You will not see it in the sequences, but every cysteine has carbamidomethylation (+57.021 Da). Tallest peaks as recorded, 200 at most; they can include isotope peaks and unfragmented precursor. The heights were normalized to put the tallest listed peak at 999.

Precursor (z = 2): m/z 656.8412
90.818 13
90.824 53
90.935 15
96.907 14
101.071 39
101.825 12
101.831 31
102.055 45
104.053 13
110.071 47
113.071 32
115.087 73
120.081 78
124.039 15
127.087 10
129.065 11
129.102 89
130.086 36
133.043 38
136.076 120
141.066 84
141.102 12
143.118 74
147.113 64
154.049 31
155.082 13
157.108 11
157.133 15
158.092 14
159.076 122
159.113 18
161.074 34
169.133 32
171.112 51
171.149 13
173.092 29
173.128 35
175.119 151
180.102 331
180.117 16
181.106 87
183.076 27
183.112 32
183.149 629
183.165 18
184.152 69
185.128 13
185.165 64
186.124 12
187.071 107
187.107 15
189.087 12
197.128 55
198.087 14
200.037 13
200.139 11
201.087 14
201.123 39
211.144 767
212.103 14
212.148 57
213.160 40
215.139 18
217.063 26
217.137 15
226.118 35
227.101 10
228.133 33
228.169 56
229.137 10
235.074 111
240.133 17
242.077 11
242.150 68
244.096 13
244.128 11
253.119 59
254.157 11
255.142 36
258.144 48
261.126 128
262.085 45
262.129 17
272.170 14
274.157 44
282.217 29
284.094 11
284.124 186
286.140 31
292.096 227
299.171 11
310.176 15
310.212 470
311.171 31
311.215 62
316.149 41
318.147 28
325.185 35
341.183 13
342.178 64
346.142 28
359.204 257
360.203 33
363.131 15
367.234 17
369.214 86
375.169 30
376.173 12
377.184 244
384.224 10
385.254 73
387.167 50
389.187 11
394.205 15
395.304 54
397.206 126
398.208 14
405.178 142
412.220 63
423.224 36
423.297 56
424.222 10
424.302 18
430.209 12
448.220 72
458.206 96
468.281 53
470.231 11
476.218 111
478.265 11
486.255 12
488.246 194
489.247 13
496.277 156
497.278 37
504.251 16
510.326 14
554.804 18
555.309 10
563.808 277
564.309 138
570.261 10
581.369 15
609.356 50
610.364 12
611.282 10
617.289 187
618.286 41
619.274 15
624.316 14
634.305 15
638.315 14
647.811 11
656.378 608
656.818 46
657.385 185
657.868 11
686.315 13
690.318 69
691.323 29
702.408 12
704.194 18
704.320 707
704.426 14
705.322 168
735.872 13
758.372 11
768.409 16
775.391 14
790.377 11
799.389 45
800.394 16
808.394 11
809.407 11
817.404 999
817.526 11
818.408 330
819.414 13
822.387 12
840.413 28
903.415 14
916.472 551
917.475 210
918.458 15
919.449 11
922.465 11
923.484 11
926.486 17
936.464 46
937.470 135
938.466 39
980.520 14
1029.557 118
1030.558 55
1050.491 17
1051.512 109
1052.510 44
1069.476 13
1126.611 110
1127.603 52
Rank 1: GEPLVLSEEPSR (99%)
Mods: none; Formula: C56H93N15O21; Precursor mass error: +0.6 ppm; Cleavages seen: 9 of 11; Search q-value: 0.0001; Stretches of unproven order: G1-E2, P10-S11
Peaks accounted for: 102.055 -> Imm-E, 157.108 -> y1-H2O, 158.092 -> y1-NH3, 159.076 -> a2, 173.128 -> internal LS-CO, 175.119 -> y1, 183.112 -> internal LS-H2O, 183.149 -> internal PL-CO, 184.152 -> internal PL-CO M+1, 185.165 -> internal LV-CO, 187.071 -> b2, 201.123 -> internal LS, 211.144 -> internal PL, 212.148 -> internal PL M+1, 213.160 -> internal LV, 227.101 -> internal EP, 284.124 -> b3, 310.212 -> internal PLV, 311.215 -> internal PLV M+1, 342.178 -> y3-NH3, 359.204 -> y3, 360.203 -> y3 M+1, 369.214 -> a4, 397.206 -> b4, 398.208 -> b4 M+1, 423.297 -> internal PLVL, 424.302 -> internal PLVL M+1, 468.281 -> a5, 470.231 -> y4-H2O, 478.265 -> b5-H2O, 488.246 -> y4, 489.247 -> y4 M+1, 496.277 -> b5, 497.278 -> b5 M+1, 510.326 -> internal PLVLS, 554.804 -> y10-H2O++, 555.309 -> y10-H2O++ M+1, 563.808 -> y10++, 564.309 -> y10++ M+1, 581.369 -> a6, 609.356 -> b6, 610.364 -> b6 M+1, 617.289 -> y5, 618.286 -> y5 M+1, 686.315 -> y6-H2O, 704.320 -> y6, 705.322 -> y6 M+1, 799.389 -> y7-H2O, 800.394 -> y7-H2O M+1, 817.404 -> y7, 818.408 -> y7 M+1, 819.414 -> y7 M+2, 916.472 -> y8, 917.475 -> y8 M+1, 936.464 -> b9-H2O, 1029.557 -> y9, 1030.558 -> y9 M+1, 1126.611 -> y10

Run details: Peptides were generated by digestion with trypsin. How were the spectra acquired? On Q Exactive, using HCD.